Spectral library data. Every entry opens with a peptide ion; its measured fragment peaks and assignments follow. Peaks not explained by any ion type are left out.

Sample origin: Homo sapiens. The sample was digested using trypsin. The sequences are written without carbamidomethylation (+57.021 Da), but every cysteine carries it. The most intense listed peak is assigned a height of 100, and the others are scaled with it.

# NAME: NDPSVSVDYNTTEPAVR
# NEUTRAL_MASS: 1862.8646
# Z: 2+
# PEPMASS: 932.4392
# MZ|rel_int|label
185.092|8|internal PS
230.078|6|b2
327.129|5|b3
371.195|5|internal PSVS
396.150|10|b4-H2O
442.278|25|y4
495.220|17|b5-H2O
571.322|6|y5
585.287|5|internal PSVSVD
600.265|5|b6
672.375|7|y6
773.418|10|y7
808.890|6|y15-H2O²⁺
887.459|17|y8
1050.522|24|y9
1165.545|56|y10
1264.622|27|y11
1351.647|100|y12
1450.721|12|y13
1537.733|7|y14
1634.799|62|y15
Certainty: 99%

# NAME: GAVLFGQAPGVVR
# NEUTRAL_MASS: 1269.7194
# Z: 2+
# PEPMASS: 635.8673
# MZ|rel_int|label
120.081|16|imm. F
141.103|10|internal AP-CO
169.097|13|internal AP
171.113|36|internal AV
175.119|13|y1
228.134|46|b3
341.219|9|b4
527.330|31|y5
598.366|24|y6
726.429|12|y7
783.446|97|y8
930.517|100|y9
1043.601|26|y10
Certainty: 99%